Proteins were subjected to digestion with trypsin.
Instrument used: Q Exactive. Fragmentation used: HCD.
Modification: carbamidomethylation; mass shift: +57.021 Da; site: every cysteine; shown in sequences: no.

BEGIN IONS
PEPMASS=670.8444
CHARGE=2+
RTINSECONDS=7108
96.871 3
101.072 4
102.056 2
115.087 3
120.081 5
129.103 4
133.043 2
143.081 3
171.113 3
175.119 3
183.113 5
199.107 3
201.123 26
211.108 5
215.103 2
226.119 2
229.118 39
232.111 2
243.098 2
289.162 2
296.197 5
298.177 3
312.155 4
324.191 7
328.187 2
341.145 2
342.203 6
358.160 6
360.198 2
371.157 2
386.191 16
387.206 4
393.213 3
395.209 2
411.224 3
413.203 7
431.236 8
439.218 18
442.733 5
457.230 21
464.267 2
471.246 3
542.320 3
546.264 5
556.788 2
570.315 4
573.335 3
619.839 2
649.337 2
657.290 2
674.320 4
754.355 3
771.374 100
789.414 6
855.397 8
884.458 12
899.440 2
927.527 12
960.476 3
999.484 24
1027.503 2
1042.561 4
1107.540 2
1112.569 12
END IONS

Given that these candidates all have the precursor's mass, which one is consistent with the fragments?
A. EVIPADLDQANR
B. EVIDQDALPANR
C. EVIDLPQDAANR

(C)
Matches (b and y ions) = 8 for A, 11 for B and 17 for C.

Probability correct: 0.99
Interpreted peaks: 771.374 = y7+; 229.118 = b2+; 201.123 = a2+; 999.484 = y9+; 457.230 = b4+; 439.218 = b4-H2O+; 386.191 = y7++; 884.458 = y8+; 1112.569 = y10+; 431.236 = y4+; 324.191 = b3-H2O+; 342.203 = b3+; 442.733 = y8++; 546.264 = y5+; 211.108 = b2-H2O+; 674.320 = y6+; 570.315 = b5+; 101.072 = immonium Q; 542.320 = a5+; 175.119 = y1+; 143.081 = AA internal; 754.355 = y7-NH3+; 115.087 = AA-CO internal; 360.198 = y3+; 226.119 = PQ internal; 289.162 = y2+; 102.056 = a1+; 556.788 = y10++; 328.187 = VID internal; 341.145 = PQD internal; 657.290 = y6-NH3+